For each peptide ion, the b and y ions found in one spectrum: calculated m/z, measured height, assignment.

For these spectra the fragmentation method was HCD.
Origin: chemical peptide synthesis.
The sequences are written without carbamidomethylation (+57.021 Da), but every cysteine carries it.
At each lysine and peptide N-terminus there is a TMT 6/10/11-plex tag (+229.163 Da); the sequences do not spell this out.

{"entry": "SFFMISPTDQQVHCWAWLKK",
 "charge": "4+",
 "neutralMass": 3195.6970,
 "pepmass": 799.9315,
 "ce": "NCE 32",
 "ms2": [[317.202,6,"b1"],[367.270,3,"y2^2"],[376.276,18,"y1"],[423.812,8,"y3^2"],[464.271,6,"b2"],[516.852,12,"y4^2"],[529.639,23,"y8^3"],[552.371,15,"y5^2"],[562.662,8,"y9^3"],[611.339,23,"b3"],[645.410,33,"y6^2"],[648.034,18,"y11^3"],[725.426,59,"y7^2"],[742.380,40,"b4"],[752.410,57,"y14^3"],[781.421,30,"y15^3"],[793.955,100,"y8^2"],[843.489,52,"y9^2"],[855.464,40,"b5"],[874.437,10,"b13^2"],[907.519,15,"y10^2"],[942.496,50,"b6"],[954.453,7,"b14^2"],[971.548,9,"y11^2"],[1029.061,9,"y12^2"],[1128.112,20,"y14^2"],[1171.628,8,"y15^2"],[1255.623,11,"b9"]]}

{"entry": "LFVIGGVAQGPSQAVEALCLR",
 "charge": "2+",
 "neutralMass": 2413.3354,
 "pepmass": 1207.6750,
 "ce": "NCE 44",
 "ms2": [[175.119,17,"y1"],[288.203,4,"y2"],[343.254,86,"b1"],[448.234,5,"y3"],[490.323,100,"b2"],[561.318,3,"y4"],[589.391,47,"b3"],[632.355,19,"y5"],[702.475,13,"b4"],[759.497,11,"b5"],[761.397,5,"y6"],[816.518,22,"b6"],[860.466,3,"y7"],[915.586,10,"b7"],[931.503,5,"y8"],[986.624,6,"b8"],[1059.562,3,"y9"],[1114.682,3,"b9"],[1146.594,2,"y10"],[1171.704,2,"b10"],[1243.646,5,"y11"],[1300.668,8,"y12"],[1428.726,2,"y13"],[1499.763,5,"y14"],[1598.832,1,"y15"],[1655.853,2,"y16"],[1712.875,6,"y17"],[1825.959,3,"y18"],[1925.027,1,"y19"]]}

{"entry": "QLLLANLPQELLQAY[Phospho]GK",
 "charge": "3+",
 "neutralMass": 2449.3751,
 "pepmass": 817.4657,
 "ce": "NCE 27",
 "ms2": [[338.667,5,"y3^2"],[374.186,3,"y4^2"],[376.276,14,"y1"],[433.297,27,"y2"],[438.215,17,"y5^2"],[471.313,3,"b2"],[494.757,11,"y6^2"],[584.397,8,"b3"],[615.820,4,"y8^2"],[676.327,33,"y3"],[697.481,12,"b4"],[728.376,28,"y10^2"],[747.364,57,"y4"],[768.518,14,"b5"],[784.918,4,"y11^2"],[875.423,5,"y5"],[882.561,26,"b6"],[988.507,19,"y6"],[995.645,100,"b7"],[1101.591,6,"y7"],[1220.756,3,"b9"],[1349.799,5,"b10"],[1455.745,7,"y10"],[1462.883,6,"b11"],[1575.967,6,"b12"]]}